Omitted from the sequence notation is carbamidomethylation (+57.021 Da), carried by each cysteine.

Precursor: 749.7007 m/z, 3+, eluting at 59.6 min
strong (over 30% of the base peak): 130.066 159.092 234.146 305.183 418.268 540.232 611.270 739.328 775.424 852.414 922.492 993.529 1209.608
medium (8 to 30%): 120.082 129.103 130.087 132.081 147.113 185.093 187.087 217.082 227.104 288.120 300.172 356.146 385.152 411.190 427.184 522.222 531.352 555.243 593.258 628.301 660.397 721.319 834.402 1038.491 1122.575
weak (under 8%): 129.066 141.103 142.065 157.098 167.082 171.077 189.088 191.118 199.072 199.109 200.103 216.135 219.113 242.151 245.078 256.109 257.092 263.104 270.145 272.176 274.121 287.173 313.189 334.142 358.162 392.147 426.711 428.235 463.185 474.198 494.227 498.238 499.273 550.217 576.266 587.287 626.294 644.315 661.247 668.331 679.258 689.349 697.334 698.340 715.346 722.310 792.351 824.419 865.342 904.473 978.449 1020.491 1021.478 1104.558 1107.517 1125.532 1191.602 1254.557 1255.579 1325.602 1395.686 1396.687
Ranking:
1. PSPEEAQLWSEAFDELLASK: 99%
Mods: none | Elemental formula: C101H151N23O35 | Calculated monoisotopic mass: 2246.0743 Da | Error: +2.7 ppm | Bonds covered: 17 of 19 | Protein: Regulator of G-protein signaling 2 (RGS2, P41220) | Position in protein: 72-91 | Taxon: Homo sapiens
Peak annotations: 120.082 [immonium F] | 129.103 [y1-H2O] | 130.087 [y1-NH3] | 147.113 [y1] | 157.098 [a2] | 159.092 [immonium W] | 167.082 [b2-H2O] | 185.093 [b2] | 189.088 [int SE-CO] | 191.118 [int AF-CO] | 199.072 [int SE-H2O] | 199.109 [int PE-CO] | 200.103 [int AQ] | 216.135 [y2-H2O] | 217.082 [int SE] | 219.113 [int AF] | 227.104 [int PE] | 234.146 [y2] | 242.151 [int QL] | 245.078 [int DE] | 256.109 [int WS-H2O] | 263.104 [int FD] | 272.176 [int LW-CO] | 274.121 [int WS] | 287.173 [y3-H2O] | 288.120 [int SEA] | 300.172 [int LW] | 305.183 [y3] | 313.189 [int AQL] | 334.142 [int AFD] | 356.146 [int PEE] | 358.162 [int DEL] | 392.147 [int FDE] | 411.190 [b4] | 418.268 [y4] | 427.184 [int PEEA] | 463.185 [int EAFD] | 474.198 [int WSEA] | 522.222 [b5-H2O] | 531.352 [y5] | 540.232 [b5] | 555.243 [int PEEAQ] | 593.258 [b6-H2O] | 611.270 [b6] | 660.397 [y6] | 668.331 [int PEEAQL] | 698.340 [y12++] | 721.319 [b7-H2O] | 739.328 [b7] | 775.424 [y7] | 824.419 [a8] | 834.402 [b8-H2O] | 852.414 [b8] | 904.473 [y8-H2O] | 922.492 [y8] | 993.529 [y9] | 1020.491 [b9-H2O] | 1038.491 [b9] | 1104.558 [y10-H2O] | 1107.517 [b10-H2O] | 1122.575 [y10] | 1125.532 [b10] | 1191.602 [y11-H2O] | 1209.608 [y11] | 1325.602 [b12] | 1395.686 [y12] | 1396.687 [y12 M+1]

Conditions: Sampled organism(s): Homo sapiens. The proteins underwent trypsin digestion. MS2 fragmentation method: HCD.